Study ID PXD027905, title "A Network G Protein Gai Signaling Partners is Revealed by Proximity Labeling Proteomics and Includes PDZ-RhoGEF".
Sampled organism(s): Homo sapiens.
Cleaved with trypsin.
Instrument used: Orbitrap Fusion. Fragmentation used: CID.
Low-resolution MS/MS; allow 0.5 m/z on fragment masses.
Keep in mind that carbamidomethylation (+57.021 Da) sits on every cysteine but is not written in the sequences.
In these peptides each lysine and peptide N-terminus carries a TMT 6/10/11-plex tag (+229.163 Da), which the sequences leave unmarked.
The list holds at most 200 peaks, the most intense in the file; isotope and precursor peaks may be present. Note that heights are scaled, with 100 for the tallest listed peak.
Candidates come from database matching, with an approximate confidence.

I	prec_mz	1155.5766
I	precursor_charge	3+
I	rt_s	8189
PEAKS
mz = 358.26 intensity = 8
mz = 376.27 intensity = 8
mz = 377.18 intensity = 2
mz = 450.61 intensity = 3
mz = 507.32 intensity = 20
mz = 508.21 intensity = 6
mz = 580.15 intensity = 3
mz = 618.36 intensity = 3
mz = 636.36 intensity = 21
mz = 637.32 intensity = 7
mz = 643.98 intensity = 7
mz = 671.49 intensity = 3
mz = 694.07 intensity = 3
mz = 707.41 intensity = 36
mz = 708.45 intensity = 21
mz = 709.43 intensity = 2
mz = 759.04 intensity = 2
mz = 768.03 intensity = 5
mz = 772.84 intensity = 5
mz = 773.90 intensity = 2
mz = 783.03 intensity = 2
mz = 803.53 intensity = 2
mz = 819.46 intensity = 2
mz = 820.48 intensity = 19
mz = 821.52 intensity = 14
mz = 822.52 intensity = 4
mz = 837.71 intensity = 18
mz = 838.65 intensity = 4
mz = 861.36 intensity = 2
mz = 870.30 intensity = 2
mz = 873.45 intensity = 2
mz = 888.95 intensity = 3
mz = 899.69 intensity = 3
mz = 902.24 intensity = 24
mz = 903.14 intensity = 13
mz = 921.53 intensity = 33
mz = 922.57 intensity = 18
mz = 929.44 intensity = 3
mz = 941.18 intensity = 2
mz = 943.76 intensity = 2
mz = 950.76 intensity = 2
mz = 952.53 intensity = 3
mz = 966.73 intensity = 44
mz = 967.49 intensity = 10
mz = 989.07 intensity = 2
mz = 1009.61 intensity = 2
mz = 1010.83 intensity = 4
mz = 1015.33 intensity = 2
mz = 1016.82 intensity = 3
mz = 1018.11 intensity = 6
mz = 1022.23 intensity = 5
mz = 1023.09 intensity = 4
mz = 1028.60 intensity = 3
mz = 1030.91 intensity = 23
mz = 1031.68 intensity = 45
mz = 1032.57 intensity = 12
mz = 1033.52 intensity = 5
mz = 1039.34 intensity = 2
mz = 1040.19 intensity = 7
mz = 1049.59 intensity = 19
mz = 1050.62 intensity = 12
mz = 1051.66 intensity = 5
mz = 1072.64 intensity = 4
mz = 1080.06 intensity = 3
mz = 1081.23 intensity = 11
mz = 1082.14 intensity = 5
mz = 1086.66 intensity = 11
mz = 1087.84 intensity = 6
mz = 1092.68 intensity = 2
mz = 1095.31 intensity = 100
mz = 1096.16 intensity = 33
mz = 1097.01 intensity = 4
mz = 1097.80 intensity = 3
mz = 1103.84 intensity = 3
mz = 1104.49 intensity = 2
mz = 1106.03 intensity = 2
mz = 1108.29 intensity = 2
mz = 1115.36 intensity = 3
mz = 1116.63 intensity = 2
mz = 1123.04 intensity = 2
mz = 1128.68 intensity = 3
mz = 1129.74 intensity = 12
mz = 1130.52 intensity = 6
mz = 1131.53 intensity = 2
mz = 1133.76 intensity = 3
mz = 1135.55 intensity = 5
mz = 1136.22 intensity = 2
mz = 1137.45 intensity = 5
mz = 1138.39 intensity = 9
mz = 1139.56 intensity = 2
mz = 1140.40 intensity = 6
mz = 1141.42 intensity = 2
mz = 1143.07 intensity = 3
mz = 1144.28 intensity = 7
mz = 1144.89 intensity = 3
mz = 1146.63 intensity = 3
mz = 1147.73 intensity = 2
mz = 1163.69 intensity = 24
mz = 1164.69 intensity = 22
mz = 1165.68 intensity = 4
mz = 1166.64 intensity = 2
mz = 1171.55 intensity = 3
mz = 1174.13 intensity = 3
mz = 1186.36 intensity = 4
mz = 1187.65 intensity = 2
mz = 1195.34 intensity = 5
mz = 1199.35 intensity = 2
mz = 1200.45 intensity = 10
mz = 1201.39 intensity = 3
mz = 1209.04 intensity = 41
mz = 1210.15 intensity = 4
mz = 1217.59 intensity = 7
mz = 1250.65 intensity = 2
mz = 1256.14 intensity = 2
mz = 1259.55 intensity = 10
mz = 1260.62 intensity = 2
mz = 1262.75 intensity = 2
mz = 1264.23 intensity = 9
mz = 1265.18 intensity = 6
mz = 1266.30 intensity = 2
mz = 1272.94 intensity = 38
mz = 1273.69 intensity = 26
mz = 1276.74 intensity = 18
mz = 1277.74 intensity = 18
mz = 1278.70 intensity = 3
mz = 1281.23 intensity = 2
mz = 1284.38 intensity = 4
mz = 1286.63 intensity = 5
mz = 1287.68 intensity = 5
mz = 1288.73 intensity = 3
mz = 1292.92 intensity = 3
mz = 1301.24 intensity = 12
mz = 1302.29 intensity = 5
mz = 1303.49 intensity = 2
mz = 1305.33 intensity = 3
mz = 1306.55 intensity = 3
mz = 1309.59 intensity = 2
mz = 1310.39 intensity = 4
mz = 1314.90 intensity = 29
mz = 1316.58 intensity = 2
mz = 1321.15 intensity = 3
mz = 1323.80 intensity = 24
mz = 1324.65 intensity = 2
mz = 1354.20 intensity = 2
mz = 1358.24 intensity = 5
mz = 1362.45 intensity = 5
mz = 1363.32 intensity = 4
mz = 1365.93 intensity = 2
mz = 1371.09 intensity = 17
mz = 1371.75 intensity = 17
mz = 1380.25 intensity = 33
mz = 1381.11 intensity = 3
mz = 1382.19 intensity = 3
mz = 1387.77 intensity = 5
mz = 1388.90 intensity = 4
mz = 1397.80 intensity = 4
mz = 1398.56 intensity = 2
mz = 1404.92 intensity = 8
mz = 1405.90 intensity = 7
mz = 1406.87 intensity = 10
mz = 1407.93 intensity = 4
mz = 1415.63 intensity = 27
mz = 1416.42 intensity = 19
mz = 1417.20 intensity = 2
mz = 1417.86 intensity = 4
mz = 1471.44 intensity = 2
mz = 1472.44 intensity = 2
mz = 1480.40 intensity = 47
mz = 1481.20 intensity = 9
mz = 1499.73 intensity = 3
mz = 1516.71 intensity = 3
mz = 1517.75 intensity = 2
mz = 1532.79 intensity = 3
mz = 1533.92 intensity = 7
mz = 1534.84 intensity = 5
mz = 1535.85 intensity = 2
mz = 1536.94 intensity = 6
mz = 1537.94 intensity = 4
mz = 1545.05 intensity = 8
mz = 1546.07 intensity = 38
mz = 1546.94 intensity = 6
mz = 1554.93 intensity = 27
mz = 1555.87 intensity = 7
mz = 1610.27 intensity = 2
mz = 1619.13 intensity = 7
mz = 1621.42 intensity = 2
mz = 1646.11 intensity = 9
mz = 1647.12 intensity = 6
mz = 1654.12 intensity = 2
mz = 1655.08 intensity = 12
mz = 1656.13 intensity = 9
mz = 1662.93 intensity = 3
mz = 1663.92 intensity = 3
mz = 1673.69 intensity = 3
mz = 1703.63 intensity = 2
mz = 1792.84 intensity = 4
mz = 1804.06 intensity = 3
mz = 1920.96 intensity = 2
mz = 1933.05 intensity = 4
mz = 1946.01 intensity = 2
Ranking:
1) QPSKEEEEEEEEEQLNQTLAEMK | 99%
PTMs: only the fixed ones | Formula: C137[13C]12H241N32[15N]3O56S | Calculated monoisotopic mass: 3463.7121 Da | Mass error: -1.2 ppm | Explained intensity: 39% | Cleavages seen: 16 of 22 | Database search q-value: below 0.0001 | Source protein: pre-rRNA 2'-O-ribose RNA methyltransferase FTSJ3 (FTSJ3, Q8IY81) | Position in protein: 354-376 | Organism: Homo sapiens | Precursor neutral mass: 3463.708 Da | Residues the ladder does not order: Q1-E5
Explained peaks:
b14++: 1095.31
b12++: 966.73
b16++: 1209.04
b17++: 1272.94
y4: 707.41
y6: 921.53
b8 or b20++: 1415.63
b11++: 902.24
y8: 1163.69
b13++: 1030.91
y3: 636.36
y2: 507.32
y5: 820.48
y7: 1049.59
b10++: 837.71
y6 isotope: 922.57
y9: 1276.74
y9 isotope: 1277.74
a6: 1129.74
y7 isotope: 1050.62
y16-H2O++: 1081.23
y10: 1404.92
y1: 376.27
y3 isotope: 637.32
y10 isotope: 1405.90
y11: 1533.92
y2 isotope: 508.21
y11 isotope: 1534.84
b7: 1286.63
b7 isotope: 1287.68
y3-H2O: 618.36
y12 isotope: 1663.92
y12: 1662.93
b5: 1028.60
y14: 1920.96
y1 isotope: 377.18